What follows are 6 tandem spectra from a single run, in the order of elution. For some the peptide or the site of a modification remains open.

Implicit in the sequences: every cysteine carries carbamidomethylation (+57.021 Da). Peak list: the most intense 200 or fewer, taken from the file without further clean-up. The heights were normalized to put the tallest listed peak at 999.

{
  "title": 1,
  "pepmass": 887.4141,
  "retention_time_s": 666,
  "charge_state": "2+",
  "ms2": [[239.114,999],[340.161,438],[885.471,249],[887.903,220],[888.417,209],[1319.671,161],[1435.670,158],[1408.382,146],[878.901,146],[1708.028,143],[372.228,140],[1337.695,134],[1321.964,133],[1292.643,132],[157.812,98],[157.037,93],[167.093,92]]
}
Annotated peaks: 372.23 = y3, 885.47 = y8, 239.11 = b2, 340.16 = b3, 878.90 = precursor-NH3^2+
Plausible peptides:
* THTPSPTS[+79.9663]PKSNSPQK, probability 45%
* THTPS[+79.9663]PTSPKSNSPQK, probability 35%
* THTPSPTSPKSNS[+79.9663]PQK, probability 5%
* something else, probability 15%
Same sequence; the site is what is uncertain.

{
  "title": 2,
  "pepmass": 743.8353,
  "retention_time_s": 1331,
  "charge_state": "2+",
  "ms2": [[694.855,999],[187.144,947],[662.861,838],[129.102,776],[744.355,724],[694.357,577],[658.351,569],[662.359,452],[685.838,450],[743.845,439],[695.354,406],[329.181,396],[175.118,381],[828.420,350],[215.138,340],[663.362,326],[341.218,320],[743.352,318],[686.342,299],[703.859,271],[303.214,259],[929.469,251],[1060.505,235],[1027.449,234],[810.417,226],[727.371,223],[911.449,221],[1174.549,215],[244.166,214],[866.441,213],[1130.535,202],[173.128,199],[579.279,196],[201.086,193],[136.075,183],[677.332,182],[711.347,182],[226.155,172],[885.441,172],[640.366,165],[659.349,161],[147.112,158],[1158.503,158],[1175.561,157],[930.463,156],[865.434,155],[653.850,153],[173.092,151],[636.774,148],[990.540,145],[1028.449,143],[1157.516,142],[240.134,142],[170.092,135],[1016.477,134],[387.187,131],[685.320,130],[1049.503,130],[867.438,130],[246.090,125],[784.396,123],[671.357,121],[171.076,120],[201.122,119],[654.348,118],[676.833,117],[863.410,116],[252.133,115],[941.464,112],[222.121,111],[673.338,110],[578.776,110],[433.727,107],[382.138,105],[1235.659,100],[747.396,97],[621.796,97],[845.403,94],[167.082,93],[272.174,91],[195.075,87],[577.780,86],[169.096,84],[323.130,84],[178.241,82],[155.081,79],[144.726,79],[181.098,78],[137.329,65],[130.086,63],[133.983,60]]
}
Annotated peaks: 175.12 = y1, 303.21 = y2, 658.35 = y5, 1027.45 = y8, 1158.50 = y9, 636.77 = y10^2+, 215.14 = b2, 329.18 = b3, 727.37 = y6-H3PO4, 828.42 = y7-H3PO4, 929.47 = y8-H3PO4, 1060.51 = y9-H3PO4, 1174.55 = y10-H3PO4, 187.14 = a2, 694.86 = precursor-H3PO4^2+, 387.19 = internal EEK, 659.35 = y5 M+1, 695.35 = precursor-H3PO4^2+ M+1, 1028.45 = y8 M+1, 1175.56 = y10-H3PO4 M+1
Plausible peptides:
* TLNMTTS[+79.9663]PEEKR, probability 99%

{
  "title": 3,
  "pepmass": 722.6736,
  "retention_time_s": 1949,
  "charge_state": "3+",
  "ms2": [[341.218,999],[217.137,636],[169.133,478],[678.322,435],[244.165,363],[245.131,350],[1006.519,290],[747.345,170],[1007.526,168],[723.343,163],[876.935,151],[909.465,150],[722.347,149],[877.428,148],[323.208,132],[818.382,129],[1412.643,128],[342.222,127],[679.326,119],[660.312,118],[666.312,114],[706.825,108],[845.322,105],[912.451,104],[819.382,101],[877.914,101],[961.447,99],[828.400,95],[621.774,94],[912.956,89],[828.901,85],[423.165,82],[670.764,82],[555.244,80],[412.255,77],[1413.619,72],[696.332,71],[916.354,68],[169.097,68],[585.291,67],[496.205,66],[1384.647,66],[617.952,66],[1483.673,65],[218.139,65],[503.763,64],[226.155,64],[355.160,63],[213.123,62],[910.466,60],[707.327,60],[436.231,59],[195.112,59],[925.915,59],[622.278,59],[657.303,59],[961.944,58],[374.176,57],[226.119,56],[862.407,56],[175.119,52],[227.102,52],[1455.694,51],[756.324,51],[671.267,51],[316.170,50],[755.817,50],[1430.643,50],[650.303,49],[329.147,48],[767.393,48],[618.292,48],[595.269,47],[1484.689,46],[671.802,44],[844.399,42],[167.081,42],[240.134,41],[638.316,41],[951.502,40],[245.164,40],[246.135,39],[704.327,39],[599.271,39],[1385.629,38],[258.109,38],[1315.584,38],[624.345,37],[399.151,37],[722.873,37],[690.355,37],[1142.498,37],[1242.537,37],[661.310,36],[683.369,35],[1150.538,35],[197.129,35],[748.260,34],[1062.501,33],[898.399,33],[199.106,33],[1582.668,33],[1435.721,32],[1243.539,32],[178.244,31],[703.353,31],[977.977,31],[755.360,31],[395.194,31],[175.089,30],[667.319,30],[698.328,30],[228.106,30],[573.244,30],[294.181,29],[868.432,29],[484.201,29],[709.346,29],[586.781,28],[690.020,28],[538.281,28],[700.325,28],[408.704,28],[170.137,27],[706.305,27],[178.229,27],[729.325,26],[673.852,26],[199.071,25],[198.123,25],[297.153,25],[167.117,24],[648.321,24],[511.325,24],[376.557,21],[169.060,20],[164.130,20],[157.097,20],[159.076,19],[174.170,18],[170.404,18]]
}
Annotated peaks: 244.17 = y2, 341.22 = y3, 412.26 = y4, 511.33 = y5, 683.37 = y7, 909.47 = y9, 1006.52 = y10, 503.76 = y10^2+, 961.45 = y18^2+, 245.13 = b2, 316.17 = b3, 226.16 = y2-H2O, 323.21 = y3-H2O, 538.28 = y11-H2O^2+, 747.35 = y14-H2O^2+, 1142.50 = b10-H2O, 217.14 = a2, 167.12 = internal PP-CO, 169.10 = internal AP, 195.11 = internal PP, 199.11 = internal PE-CO, 227.10 = internal PE, 399.15 = internal PEGD, 496.21 = internal PPEGD, 595.27 = internal PPEGDV, 218.14 = a2 M+1, 246.14 = b2 M+1, 342.22 = y3 M+1, 910.47 = y9 M+1, 961.94 = y18^2+ M+1, 1007.53 = y10 M+1
Plausible peptides:
* IMAP[+15.9949]PERDM[+15.9949]SPPEGDVAPPK, probability 45%
* IMAPP[+15.9949]ERDM[+15.9949]SPPEGDVAPPK, probability 45%
* something else, probability 10%
Same sequence; the site is what is uncertain.

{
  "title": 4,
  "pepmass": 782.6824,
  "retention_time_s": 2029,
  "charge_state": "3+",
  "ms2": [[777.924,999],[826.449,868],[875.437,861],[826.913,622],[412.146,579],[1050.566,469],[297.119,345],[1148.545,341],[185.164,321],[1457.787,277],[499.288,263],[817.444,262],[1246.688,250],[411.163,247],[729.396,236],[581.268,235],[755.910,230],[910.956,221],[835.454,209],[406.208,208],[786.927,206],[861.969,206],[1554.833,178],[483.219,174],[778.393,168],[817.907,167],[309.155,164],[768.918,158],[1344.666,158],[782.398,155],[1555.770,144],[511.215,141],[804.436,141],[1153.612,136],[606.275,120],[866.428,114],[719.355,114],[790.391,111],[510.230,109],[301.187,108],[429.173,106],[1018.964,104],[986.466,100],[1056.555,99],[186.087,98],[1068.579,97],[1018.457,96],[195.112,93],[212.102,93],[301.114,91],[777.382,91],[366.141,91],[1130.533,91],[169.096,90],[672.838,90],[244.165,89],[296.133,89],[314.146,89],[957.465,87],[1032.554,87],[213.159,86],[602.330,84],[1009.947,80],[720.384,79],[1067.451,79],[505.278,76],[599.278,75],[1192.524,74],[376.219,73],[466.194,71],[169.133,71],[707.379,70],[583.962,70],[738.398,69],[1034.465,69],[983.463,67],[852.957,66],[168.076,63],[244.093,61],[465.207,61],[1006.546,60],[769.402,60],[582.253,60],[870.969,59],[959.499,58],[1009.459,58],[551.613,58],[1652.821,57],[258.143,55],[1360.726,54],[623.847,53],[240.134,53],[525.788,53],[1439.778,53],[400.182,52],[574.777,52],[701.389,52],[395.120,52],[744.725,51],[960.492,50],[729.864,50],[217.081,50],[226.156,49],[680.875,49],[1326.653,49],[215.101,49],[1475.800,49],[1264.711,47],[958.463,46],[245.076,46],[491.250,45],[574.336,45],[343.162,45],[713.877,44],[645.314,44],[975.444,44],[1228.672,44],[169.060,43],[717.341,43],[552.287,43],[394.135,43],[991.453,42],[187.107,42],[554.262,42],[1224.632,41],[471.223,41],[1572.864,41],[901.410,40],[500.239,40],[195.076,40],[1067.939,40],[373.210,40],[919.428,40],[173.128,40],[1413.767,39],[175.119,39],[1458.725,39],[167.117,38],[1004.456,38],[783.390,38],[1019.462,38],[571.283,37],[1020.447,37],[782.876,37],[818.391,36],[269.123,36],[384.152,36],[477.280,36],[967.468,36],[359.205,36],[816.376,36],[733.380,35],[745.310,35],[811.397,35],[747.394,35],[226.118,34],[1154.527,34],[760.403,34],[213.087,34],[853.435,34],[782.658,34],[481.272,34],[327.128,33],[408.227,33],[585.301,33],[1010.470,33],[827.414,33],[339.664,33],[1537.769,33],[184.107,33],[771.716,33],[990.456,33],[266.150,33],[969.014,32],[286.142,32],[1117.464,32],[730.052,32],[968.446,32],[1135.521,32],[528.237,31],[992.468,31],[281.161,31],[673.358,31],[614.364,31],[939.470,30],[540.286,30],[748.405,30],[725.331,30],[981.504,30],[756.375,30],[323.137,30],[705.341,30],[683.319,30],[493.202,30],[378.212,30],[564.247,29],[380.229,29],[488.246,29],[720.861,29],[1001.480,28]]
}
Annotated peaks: 376.22 = y3, 491.25 = y4, 606.28 = y5, 719.36 = y6, 790.39 = y7, 919.43 = y8, 1034.47 = y9, 1135.52 = y10, 1192.52 = y11, 1067.45 = y19^2+, 213.16 = b2, 1154.53 = b10, 258.14 = y2-NH3, 901.41 = y8-H2O, 1018.46 = y19-H3PO4^2+, 957.47 = b9-H3PO4, 185.16 = a2, 958.46 = b9-H3PO4 M+1, 1018.96 = y19-H3PO4^2+ M+1, 1019.46 = y19-H3PO4^2+ M+2
Plausible peptides:
* VITSDRSS[+79.9663]EVGTDEALDDTQK, probability 30%
* VITS[+79.9663]DRSSEVGTDEALDDTQK, probability 25%
* VIT[+79.9663]SDRSSEVGTDEALDDTQK, probability 20%
* VITSDRS[+79.9663]SEVGTDEALDDTQK, probability 15%
Same sequence; the site is what is uncertain.

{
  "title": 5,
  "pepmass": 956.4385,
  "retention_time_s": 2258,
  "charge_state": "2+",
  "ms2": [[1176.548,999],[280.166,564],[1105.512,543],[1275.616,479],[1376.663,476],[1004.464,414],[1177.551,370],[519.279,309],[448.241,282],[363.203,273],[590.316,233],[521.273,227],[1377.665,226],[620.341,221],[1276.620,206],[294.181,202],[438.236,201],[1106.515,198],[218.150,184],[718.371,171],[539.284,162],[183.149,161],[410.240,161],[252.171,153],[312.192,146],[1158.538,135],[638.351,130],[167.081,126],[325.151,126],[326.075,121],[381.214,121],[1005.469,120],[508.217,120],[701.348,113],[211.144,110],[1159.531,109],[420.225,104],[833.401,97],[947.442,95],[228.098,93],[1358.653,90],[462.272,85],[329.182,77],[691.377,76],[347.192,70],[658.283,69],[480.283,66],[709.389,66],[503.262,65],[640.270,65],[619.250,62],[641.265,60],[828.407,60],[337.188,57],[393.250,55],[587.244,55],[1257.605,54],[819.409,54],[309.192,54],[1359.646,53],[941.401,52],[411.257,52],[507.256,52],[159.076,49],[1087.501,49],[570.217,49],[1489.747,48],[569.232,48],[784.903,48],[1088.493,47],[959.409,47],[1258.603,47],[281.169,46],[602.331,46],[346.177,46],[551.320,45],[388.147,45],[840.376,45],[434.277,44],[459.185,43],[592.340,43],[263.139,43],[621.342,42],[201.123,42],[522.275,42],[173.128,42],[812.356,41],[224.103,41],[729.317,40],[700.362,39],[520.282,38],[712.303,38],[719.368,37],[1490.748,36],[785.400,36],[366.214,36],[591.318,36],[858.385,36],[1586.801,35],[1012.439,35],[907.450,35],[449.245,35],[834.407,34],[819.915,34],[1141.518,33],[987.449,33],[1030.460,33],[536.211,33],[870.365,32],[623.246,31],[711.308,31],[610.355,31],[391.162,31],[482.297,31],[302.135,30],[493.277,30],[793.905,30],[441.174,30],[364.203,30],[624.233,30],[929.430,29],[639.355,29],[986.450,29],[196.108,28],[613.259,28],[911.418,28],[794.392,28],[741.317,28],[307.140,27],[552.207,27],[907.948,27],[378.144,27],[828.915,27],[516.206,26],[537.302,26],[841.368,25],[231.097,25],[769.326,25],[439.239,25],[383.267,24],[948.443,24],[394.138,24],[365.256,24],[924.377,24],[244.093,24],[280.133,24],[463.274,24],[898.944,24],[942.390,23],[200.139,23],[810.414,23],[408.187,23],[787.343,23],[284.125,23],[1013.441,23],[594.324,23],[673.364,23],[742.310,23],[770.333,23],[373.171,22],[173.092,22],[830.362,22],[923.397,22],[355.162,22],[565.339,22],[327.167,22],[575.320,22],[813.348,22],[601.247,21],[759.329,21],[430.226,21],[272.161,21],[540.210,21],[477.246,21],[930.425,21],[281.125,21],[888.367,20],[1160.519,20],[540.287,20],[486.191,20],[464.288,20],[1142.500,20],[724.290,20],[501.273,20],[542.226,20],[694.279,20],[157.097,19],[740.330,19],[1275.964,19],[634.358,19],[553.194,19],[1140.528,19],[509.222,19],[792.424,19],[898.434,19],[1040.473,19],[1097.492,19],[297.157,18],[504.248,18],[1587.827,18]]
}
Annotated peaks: 218.15 = y2, 347.19 = y3, 448.24 = y4, 519.28 = y5, 590.32 = y6, 718.37 = y7, 833.40 = y8, 947.44 = y9, 1004.46 = y10, 1105.51 = y11, 1176.55 = y12, 1275.62 = y13, 1376.66 = y14, 1489.75 = y15, 1586.80 = y16, 793.91 = y16^2+, 159.08 = b2, 326.08 = b3, 536.21 = b5, 200.14 = y2-H2O, 201.12 = y2-NH3, 329.18 = y3-H2O, 430.23 = y4-H2O, 700.36 = y7-H2O, 701.35 = y7-NH3, 929.43 = y9-H2O, 986.45 = y10-H2O, 1087.50 = y11-H2O, 1158.54 = y12-H2O, 1257.61 = y13-H2O, 1358.65 = y14-H2O, 784.90 = y16-H2O^2+, 828.41 = y17-H3PO4^2+, 228.10 = b3-H3PO4, 325.15 = b4-H3PO4, 438.24 = b5-H3PO4, 539.28 = b6-H3PO4, 619.25 = b6-H2O, 638.35 = b7-H3PO4, 709.39 = b8-H3PO4, 508.22 = a5, 907.45 = precursor-H3PO4^2+, 173.09 = internal AT, 183.15 = internal PL-CO, 211.14 = internal PL, 231.10 = internal TE, 244.09 = internal DQ, 272.16 = internal TVA, 284.13 = internal ATE-H2O, 294.18 = internal PLT-H2O, 302.14 = internal ATE, 312.19 = internal PLT, 373.17 = internal AATE, 378.14 = internal S[+79.9663]PL, 388.15 = internal TGND, 411.26 = internal PLTV, 482.30 = internal PLTVA, 439.24 = b5-H3PO4 M+1, 449.25 = y4 M+1, 509.22 = a5 M+1, 520.28 = y5 M+1, 540.29 = b6-H3PO4 M+1, 591.32 = y6 M+1, 639.36 = b7-H3PO4 M+1, 719.37 = y7 M+1, 785.40 = y16-H2O^2+ M+1, 828.92 = y17-H3PO4^2+ M+1, 834.41 = y8 M+1, 907.95 = precursor-H3PO4^2+ M+1, 948.44 = y9 M+1, 987.45 = y10-H2O M+1, 1005.47 = y10 M+1, 1106.52 = y11 M+1, 1177.55 = y12 M+1, 1258.60 = y13-H2O M+1, 1276.62 = y13 M+1, 1359.65 = y14-H2O M+1, 1377.67 = y14 M+1, 1490.75 = y15 M+1
Plausible peptides:
* TGS[+79.9663]PLTVATGNDQAATEAK, probability 99%

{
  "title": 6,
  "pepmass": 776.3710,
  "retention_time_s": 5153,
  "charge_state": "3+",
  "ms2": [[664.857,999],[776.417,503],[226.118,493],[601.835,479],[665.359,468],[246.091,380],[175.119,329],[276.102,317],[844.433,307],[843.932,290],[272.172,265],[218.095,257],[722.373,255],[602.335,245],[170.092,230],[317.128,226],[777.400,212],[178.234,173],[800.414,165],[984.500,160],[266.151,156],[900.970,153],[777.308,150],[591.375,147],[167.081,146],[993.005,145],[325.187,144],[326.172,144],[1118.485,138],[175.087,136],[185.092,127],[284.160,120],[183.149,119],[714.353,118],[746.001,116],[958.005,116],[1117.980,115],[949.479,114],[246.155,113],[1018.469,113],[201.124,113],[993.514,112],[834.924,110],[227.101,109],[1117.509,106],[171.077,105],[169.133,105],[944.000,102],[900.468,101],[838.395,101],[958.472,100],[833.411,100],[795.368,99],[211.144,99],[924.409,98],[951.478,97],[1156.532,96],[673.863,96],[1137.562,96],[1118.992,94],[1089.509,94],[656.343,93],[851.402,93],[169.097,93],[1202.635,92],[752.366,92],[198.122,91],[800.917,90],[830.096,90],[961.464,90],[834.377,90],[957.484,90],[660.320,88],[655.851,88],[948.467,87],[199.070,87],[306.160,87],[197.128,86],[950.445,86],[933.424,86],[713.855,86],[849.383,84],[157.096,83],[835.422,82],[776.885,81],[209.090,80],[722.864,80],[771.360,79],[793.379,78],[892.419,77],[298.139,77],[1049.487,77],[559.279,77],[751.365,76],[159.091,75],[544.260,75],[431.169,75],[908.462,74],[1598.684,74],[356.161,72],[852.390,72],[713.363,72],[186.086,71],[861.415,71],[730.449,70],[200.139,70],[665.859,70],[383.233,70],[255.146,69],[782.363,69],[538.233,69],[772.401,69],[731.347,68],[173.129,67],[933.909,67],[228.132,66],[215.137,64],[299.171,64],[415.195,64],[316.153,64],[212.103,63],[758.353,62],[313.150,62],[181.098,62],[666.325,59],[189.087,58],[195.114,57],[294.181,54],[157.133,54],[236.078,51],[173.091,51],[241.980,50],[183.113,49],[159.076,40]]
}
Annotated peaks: 175.12 = y1, 591.38 = y4, 601.84 = y10^2+, 713.86 = y12^2+, 892.42 = y16^2+, 246.09 = b2, 317.13 = b3, 431.17 = b4, 544.26 = b5, 664.86 = y12-H3PO4^2+, 218.10 = a2, 299.17 = internal ANL, 313.15 = internal PQS, 602.34 = y10^2+ M+1, 665.36 = y12-H3PO4^2+ M+1, 665.86 = y12-H3PO4^2+ M+2, 714.35 = y12^2+ M+1
Plausible peptides:
* NMANLSGVNGS[+79.9663]PQSALDFIRR, probability 80%
* NMANLS[+79.9663]GVNGSPQSALDFIRR, probability 10%
Same sequence; the site is what is uncertain.

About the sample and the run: Sample from Mus musculus. Recorded for this sample: strain: C57; material: sensorimotor cortex homogenate; treatment: alpha-synuclein preformed fibrils; time: 3 months post-injection; extract: phosphopeptide enrichment (PolyMAC). Proteins were subjected to digestion with trypsin. Precursors were fragmented using HCD; instrument: Orbitrap Fusion Lumos.